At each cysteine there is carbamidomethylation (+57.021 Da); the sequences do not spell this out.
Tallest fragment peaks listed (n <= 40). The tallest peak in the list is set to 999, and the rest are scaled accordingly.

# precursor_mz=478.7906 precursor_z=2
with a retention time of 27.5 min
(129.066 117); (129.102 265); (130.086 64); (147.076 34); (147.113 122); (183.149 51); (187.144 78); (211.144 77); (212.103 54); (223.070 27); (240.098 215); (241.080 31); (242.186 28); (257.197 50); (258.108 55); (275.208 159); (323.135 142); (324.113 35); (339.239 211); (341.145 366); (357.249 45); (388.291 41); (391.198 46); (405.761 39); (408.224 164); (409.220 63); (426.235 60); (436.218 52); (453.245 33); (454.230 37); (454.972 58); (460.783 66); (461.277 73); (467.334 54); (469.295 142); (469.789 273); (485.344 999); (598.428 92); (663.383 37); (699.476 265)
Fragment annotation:
- y1 +K, 147.11
- y2 +K, 275.21
- y3 +L, 388.29
- y4 +P, 485.34
- y5 +I, 598.43
- y6 +T, 699.48
- b2 +Q(+0.98)Q, 258.11
- y1-18, 129.10
- y1-17, 130.09
- y2-18, 257.20
- y4-18, 467.33
- y7-17^2+, 405.76
- b2-18, 240.10
- b2-17, 241.08
- b3-18, 341.15
- b4-18, 454.23
- parent-18^2+, 469.79
- int(IP-28), 183.15
- int(IP), 211.14
- int(LK), 242.19
- int(PLK), 339.24
Suggested sequence: Q(+0.98)QTIPLKK (confidence 70%); or QQ(+0.98)TIPLKK (confidence 30%)
Localization is not certain.
From protein: HAUS augmin-like complex subunit 1 (HAUS1, Q96CS2) | Taxon: Homo sapiens

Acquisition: The sample under study is from Homo sapiens. The peptides result from digestion with trypsin. Tandem mass spectra were obtained by HCD.